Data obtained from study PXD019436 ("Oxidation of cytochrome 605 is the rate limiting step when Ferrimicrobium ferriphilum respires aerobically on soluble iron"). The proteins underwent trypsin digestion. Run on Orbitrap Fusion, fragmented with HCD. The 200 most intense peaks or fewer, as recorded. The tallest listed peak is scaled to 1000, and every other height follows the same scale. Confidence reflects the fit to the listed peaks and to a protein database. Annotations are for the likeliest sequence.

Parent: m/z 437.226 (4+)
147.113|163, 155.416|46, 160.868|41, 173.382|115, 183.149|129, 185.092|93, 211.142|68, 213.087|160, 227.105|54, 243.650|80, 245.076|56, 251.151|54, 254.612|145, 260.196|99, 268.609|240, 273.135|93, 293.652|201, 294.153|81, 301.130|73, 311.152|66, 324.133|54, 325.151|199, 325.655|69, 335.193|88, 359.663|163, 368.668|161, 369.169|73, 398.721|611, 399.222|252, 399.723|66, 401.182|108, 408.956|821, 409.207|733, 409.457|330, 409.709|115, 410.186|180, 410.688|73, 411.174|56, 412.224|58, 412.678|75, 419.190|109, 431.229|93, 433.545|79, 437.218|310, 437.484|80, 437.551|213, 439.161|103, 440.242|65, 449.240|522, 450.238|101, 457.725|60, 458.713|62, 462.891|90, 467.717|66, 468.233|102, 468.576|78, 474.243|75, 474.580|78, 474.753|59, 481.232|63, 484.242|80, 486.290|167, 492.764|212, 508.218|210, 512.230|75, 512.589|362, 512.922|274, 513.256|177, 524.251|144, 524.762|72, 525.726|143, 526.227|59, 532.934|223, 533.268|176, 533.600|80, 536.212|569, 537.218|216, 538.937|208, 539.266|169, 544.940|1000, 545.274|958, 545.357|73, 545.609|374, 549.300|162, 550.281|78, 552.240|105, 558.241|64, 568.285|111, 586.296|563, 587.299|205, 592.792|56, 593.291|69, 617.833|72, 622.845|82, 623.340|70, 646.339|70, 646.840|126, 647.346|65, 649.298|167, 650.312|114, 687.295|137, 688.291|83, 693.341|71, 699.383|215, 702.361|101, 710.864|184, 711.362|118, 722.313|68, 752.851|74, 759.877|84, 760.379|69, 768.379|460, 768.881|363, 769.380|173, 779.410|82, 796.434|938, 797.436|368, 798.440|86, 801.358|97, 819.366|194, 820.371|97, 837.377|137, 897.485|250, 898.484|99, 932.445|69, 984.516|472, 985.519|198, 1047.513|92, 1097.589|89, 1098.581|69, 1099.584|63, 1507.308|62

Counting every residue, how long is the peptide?
The peptide is 16 residues long.

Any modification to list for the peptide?
Negative.

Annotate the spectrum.
147.11 -> y(1) +K; 335.19 -> y(3) +ST; 449.24 -> y(4) +N; 586.30 -> y(5) +H; 293.65 -> y(5)²⁺; 699.38 -> y(6) +L; 796.43 -> y(7) +P; 398.72 -> y(7)²⁺; 897.49 -> y(8) +T; 984.52 -> y(9) +S; 492.76 -> y(9)²⁺; 1097.59 -> y(10) +L; 549.30 -> y(10)²⁺; 617.83 -> y(11)²⁺ +H; 412.22 -> y(11)³⁺; 646.34 -> y(12)²⁺ +G; 431.23 -> y(12)³⁺; 710.86 -> y(13)²⁺ +E; 474.24 -> y(13)³⁺; 768.38 -> y(14)²⁺ +D; 512.59 -> y(14)³⁺; 544.94 -> y(15)³⁺ +P; 408.96 -> y(15)⁴⁺; 211.14 -> b(2) +LP; 512.23 -> b(5) +DEG; 649.30 -> b(6) +H; 325.15 -> b(6)²⁺; 1047.51 -> b(10); 568.29 -> y(5)-H2O; 779.41 -> y(7)-NH3; 440.24 -> y(8)-H2O²⁺; 484.24 -> y(9)-NH3²⁺; 702.36 -> y(13)-NH3²⁺; 932.45 -> b(9)-H2O; 183.15 -> a(2); 185.09 -> PD-CO internal; 213.09 -> PD internal; 245.08 -> DE internal; 251.15 -> HL internal; 324.13 -> EGH internal; 399.22 -> LSTP internal; 437.22 -> EGHL internal; 439.16 -> DEGH internal; 536.21 -> PDEGH internal; 294.15 -> y(5)²⁺ 13C; 325.66 -> b(6)²⁺ 13C; 409.21 -> y(15)⁴⁺ 13C; 409.46 -> y(15)⁴⁺ 13C2; 409.71 -> y(15)⁴⁺ 13C3; 474.58 -> y(13)³⁺ 13C; 512.92 -> y(14)³⁺ 13C; 513.26 -> y(14)³⁺ 13C2; 537.22 -> PDEGH internal 13C; 545.27 -> y(15)³⁺ 13C; 545.61 -> y(15)³⁺ 13C2; 587.30 -> y(5) 13C; 711.36 -> y(13)²⁺ 13C; 768.88 -> y(14)²⁺ 13C; 769.38 -> y(14)²⁺ 13C2; 797.44 -> y(7) 13C; 798.44 -> y(7) 13C2; 898.48 -> y(8) 13C; 985.52 -> y(9) 13C

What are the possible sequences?
1) LPDEGHLSTPLHNSTK	confident, 99%